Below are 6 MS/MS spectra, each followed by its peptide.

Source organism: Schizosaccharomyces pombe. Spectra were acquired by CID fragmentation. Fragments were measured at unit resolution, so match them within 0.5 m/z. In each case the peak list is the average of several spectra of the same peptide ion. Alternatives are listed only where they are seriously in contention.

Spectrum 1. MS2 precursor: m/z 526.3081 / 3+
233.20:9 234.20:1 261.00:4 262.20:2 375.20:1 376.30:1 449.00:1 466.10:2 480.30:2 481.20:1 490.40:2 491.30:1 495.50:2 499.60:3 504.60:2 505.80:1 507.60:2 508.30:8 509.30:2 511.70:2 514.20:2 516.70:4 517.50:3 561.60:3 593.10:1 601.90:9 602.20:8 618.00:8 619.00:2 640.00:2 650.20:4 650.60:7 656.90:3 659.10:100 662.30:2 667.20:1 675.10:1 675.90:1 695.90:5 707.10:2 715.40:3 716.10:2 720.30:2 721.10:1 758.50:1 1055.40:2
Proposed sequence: FLNFPTVLEKALGK
Assignment confidence: high, 99%
Alternative assignments: none found
Protein: ATPase get3 (get3, Q9P7F8)
Taxon: Schizosaccharomyces pombe
Order taken from the database: P5-K14
Annotated peaks: a2 233.20; b2 261.00; y11²⁺ 601.90; y12²⁺ 659.10; y13²⁺ 715.40; y10 1055.40

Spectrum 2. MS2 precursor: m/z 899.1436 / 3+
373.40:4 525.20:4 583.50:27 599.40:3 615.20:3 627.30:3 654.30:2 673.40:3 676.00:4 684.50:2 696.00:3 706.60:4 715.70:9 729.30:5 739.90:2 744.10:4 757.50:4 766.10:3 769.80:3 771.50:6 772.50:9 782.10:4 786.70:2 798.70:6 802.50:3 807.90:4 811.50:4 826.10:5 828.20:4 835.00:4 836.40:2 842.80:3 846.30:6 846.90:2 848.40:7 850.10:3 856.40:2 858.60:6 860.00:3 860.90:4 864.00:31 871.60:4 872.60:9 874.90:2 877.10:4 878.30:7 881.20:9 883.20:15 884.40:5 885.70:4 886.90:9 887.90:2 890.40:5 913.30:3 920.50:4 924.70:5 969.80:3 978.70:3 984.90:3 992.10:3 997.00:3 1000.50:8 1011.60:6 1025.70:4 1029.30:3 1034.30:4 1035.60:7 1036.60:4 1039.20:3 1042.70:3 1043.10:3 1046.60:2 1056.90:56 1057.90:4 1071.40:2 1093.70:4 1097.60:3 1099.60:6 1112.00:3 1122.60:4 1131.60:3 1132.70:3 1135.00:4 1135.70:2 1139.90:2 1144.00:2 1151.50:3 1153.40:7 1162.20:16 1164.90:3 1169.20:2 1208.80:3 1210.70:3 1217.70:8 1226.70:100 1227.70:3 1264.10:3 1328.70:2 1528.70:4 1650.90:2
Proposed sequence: IFITHVNVPALEFDVSGC[Carbamidomethyl]IPLEPK
Assignment confidence: high, 99%
Alternative assignments: none found
Protein: U3 small nucleolar RNA-associated protein 22 (utp22, O94676)
Taxon: Schizosaccharomyces pombe
Order taken from the database: I1-H5, V6-V8, P9-A10, L11-D14, V15-G17, C18-I19, P20-E22, P23-K24
Annotated peaks: y5 583.50; y14²⁺ 802.50; y7 856.40; b16-H2O²⁺ 883.20; y16²⁺ 886.90; y19²⁺ 1042.70; b19²⁺ 1056.90; y10 1099.60; b22-H2O²⁺ 1217.70; b22²⁺ 1226.70

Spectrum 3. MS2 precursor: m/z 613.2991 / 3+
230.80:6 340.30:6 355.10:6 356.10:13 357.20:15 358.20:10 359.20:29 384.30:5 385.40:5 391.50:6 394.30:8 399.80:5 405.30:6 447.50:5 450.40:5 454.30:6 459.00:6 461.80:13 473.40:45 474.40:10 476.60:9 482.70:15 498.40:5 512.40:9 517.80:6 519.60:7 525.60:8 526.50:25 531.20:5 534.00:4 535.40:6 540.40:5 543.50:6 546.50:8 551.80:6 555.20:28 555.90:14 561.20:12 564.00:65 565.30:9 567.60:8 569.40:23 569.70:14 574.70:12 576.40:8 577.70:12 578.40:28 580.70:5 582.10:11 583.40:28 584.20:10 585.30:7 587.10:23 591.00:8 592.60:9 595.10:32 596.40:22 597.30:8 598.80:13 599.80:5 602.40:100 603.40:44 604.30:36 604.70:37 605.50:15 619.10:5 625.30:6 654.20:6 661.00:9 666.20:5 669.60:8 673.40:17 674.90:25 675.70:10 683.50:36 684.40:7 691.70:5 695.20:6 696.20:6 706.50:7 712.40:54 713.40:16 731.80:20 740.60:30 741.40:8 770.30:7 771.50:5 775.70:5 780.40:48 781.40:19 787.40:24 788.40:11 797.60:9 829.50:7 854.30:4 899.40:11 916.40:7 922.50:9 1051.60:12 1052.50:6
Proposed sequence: FVHNDVPLENAENPSR
Assignment confidence: high, 99%
Alternative assignments: none found
Protein: Uncharacterized protein C594.02c (SPCC594.02c, O74505)
Taxon: Schizosaccharomyces pombe
Order taken from the database: F1-H3, D5-V6, P14-R16
Annotated peaks: y3 359.20; b3 384.30; y7²⁺ 394.30; b7²⁺ 405.30; b8²⁺ 461.80; y4 473.40; y4 isotope 474.40; b4 498.40; b9²⁺ 526.50; y10²⁺ 564.00; b10²⁺ 583.40; y5 602.40; y5 isotope 603.40; y6 673.40; b12²⁺ 683.50; b6 712.40; b6 isotope 713.40; b13²⁺ 740.60; y7 787.40; y7 isotope 788.40; y8-NH3 899.40; y8 916.40; b8 922.50; b9 1051.60; b9 isotope 1052.50

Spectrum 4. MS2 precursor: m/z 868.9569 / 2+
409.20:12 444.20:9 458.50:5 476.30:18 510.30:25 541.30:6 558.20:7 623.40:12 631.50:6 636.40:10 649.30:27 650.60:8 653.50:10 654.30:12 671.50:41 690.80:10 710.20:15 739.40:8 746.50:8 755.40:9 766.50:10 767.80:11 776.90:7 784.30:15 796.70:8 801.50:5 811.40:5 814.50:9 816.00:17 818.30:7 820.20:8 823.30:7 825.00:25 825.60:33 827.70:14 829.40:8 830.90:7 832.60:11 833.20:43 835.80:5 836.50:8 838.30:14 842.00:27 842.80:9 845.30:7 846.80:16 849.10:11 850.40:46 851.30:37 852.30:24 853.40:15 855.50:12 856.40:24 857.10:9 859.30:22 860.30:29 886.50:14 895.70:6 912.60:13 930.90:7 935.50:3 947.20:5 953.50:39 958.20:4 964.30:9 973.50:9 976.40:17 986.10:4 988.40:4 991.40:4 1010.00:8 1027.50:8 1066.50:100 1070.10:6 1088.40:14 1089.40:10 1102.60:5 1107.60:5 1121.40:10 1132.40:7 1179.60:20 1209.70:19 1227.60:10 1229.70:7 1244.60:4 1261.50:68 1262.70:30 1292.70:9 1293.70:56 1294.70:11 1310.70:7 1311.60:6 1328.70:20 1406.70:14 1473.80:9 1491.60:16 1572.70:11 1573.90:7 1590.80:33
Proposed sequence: DSQINILQDSITYVK
Assignment confidence: high, 99%
Alternative assignments: none found
Protein: Ribosomal lysine N-methyltransferase set10 (set10, O74738)
Taxon: Schizosaccharomyces pombe
Order taken from the database: S2-Q3
Annotated peaks: y3 409.20; b4 444.20; y4 510.30; b5-NH3 541.30; b5 558.20; y5 623.40; b6-NH3 654.30; b6 671.50; b7-H2O 766.50; b7 784.30; y14²⁺ 811.40; y7 825.60; b8 912.60; y8-H2O 935.50; y8 953.50; b9 1027.50; y9 1066.50; y10 1179.60; b11-H2O 1209.70; b11 1227.60; y11 1293.70; y11 isotope 1294.70; b12-H2O 1310.70; b12 1328.70; y12 1406.70; b13-H2O 1473.80; b13 1491.60; b14-H2O 1572.70; b14 1590.80

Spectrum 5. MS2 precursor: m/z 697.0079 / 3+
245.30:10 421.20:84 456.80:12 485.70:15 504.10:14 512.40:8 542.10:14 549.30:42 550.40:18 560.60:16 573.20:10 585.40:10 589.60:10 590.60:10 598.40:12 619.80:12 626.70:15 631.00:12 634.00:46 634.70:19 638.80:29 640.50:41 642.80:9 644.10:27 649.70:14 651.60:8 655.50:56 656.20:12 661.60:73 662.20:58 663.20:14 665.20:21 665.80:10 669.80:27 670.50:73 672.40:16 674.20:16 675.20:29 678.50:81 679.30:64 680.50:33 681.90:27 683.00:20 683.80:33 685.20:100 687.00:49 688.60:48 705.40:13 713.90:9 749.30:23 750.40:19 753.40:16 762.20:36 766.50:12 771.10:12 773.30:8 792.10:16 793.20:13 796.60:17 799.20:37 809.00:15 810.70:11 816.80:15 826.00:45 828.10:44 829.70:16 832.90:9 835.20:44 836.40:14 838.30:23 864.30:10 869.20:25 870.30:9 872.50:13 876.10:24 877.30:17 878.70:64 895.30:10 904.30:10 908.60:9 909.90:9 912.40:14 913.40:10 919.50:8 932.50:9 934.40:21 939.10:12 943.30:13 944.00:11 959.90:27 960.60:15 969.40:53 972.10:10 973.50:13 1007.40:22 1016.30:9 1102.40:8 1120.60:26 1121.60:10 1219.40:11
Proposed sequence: GLYTGGM[Oxidation]PTLIGYSLQGC[Carbamidomethyl]GK
Assignment confidence: high, 99%
Alternative assignments: none found
Protein: Probable mitochondrial phosphate carrier protein (SPBC1703.13c, Q9P7V8)
Taxon: Schizosaccharomyces pombe
Order taken from the database: G1-L2, G6-T9, L15-Q16, G17-G19
Annotated peaks: y4 421.20; y5 or b6 549.30; y11²⁺ 598.40; y6 662.20; y6 isotope 663.20; y7 749.30; b15²⁺ or y14²⁺ 771.10; y15²⁺ 799.20; b16-H2O²⁺ 826.00; y16²⁺ 828.10; b16²⁺ 835.20; y17²⁺ 878.70; y8 912.40; y8 isotope 913.40; y18²⁺ 959.90; y9 969.40; b19²⁺ 972.10; b10 1007.40; b11 1120.60; b11 isotope 1121.60

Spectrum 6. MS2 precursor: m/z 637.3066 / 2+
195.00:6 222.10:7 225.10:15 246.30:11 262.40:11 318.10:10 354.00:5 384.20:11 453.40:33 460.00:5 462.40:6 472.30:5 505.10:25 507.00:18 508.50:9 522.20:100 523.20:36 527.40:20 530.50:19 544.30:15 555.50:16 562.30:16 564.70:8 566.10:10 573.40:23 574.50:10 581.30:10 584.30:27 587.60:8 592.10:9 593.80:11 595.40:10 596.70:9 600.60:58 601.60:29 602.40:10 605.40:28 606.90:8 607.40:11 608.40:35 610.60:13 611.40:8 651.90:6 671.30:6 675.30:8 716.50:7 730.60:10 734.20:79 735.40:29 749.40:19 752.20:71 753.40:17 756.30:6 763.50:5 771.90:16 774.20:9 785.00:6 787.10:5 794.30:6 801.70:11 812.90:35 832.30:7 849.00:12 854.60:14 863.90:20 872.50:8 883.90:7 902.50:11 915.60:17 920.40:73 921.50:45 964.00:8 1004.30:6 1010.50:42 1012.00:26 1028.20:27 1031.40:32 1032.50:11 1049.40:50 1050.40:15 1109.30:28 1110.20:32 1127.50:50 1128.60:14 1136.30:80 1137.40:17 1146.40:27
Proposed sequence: HSEGPEDYLVK
Assignment confidence: high, 99%
Alternative assignments: none found
Protein: Deoxyribonuclease Tat-D (pi038, Q9UUF1)
Taxon: Schizosaccharomyces pombe
Order taken from the database: G4-D7, Y8-L9
Annotated peaks: b2 225.10; b3 354.00; y4 522.20; y4 isotope 523.20; b7-H2O 734.20; b7 752.20; y8 920.40; y8 isotope 921.50; b9 1028.20; y9 1049.40; y9 isotope 1050.40; b10-H2O 1109.30; b10 1127.50; b10 isotope 1128.60; y10 1136.30; y10 isotope 1137.40